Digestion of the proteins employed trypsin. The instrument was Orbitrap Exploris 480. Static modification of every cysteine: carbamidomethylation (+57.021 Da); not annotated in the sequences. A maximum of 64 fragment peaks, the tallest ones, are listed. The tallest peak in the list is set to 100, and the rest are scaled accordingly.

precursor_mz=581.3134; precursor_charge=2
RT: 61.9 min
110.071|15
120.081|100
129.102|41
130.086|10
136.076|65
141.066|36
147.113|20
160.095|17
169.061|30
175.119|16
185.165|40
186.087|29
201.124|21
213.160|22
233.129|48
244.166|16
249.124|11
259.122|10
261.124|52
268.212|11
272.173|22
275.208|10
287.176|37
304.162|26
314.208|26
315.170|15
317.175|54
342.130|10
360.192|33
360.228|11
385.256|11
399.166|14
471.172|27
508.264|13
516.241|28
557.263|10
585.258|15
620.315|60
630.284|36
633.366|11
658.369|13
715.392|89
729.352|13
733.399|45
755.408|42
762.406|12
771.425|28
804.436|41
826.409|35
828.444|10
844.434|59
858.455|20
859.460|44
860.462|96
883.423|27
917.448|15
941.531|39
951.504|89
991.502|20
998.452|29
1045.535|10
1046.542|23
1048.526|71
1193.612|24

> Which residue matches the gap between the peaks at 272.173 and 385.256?
The residue mass of leucine or isoleucine (L/I) is 113.084, which matches the gap of 113.083.

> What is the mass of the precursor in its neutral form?
1160.612 Da [(m/z − 1.00728) × 2].

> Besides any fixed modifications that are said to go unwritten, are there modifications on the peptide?
No reportable modification.

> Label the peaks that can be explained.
[(120.081, "imm(F)"), (175.119, "y1"), (272.173, "y2"), (385.256, "y3"), (658.369, "y5"), (715.392, "y6"), (844.434, "y7"), (991.502, "y8"), (1048.526, "y9")]

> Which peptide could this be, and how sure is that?
LGFEGCIIPR, probability 90%

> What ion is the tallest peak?
Identity of m/z 120.081: imm(F) - the immonium ion of phenylalanine.

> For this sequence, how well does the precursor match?
Error +9.5 ppm vs. calculated m/z 581.3079.

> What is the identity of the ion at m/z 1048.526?
The peak at m/z 1048.526 is assigned to y9, which represents the last 9 residues (GFEGCIIPR), charge 1+.

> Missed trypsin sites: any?
Missed sites: 0.